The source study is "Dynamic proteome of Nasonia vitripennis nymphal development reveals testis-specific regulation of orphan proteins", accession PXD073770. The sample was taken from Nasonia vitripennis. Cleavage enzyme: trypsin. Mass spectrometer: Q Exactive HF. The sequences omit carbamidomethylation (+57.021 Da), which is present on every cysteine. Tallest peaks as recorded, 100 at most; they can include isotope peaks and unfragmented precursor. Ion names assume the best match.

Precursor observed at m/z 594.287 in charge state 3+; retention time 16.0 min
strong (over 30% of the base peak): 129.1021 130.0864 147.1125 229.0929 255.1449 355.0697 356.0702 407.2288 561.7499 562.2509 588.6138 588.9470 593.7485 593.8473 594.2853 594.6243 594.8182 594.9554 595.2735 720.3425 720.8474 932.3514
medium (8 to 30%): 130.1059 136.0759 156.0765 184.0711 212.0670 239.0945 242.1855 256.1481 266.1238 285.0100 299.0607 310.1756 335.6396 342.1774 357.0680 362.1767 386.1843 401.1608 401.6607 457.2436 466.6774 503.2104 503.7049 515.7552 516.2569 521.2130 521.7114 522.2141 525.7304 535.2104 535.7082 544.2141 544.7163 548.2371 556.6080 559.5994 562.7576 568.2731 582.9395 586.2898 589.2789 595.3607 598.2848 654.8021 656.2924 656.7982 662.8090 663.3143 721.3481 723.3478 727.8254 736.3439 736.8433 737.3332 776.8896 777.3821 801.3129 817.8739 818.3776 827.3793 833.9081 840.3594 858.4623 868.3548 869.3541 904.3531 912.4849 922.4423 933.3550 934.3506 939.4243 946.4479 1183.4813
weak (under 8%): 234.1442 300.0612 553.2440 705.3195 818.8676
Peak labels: 147.11 [y1 +K]; 310.18 [y2 +Y]; 457.24 [y3 +F]; 586.29 [y4 +E]; 723.35 [y5 +H]; 362.18 [y5^2+]; 939.42 [y7 +SE]; 1183.48 [y9 +DE]; 656.29 [y10^2+ +K]; 720.34 [y11^2+ +K]; 776.89 [y12^2+ +I]; 833.91 [y13^2+ +N]; 229.09 [b2 +NN]; 342.18 [b3 +I]; 598.28 [b10^2+]; 662.81 [b11^2+ +E]; 736.34 [b12^2+ +F]; 817.87 [b13^2+ +Y]; 129.10 [y1-18]; 130.09 [y1-17]; 568.27 [y4-18]; 525.73 [y8-18^2+]; 212.07 [b2-17]; 727.83 [b12-17^2+]; 588.61 [p-17^3+]; 594.29 [p^3+]; 136.08 [Imm-Y]; 130.11 [y1-18 isotope]; 588.95 [p-17^3+ isotope]; 589.28 [p-17^3+ 2nd isotope]; 594.62 [p^3+ isotope]; 594.96 [p^3+ 2nd isotope]; 656.80 [y10^2+ isotope]; 663.31 [b11^2+ isotope]; 720.85 [y11^2+ isotope]; 721.35 [y11^2+ 2nd isotope]; 736.84 [b12^2+ isotope]; 818.38 [b13^2+ isotope]
First choice: NNIKKDESEHEFYK
How sure: 0.99
Alternatives: nothing close
Molecular formula: C78H117N21O27
Calculated monoisotopic mass: 1779.8428 Da
Backbone bonds with an ion: 11 of 13
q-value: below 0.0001
From protein: 26S proteasome regulatory subunit 6B (100115297, A0A7M7G292)
Position in protein: 402-415
Taxon: Nasonia vitripennis
Precursor neutral mass: 1779.839 Da
Order not fixed by the main ion series: D6-E7, S8-E9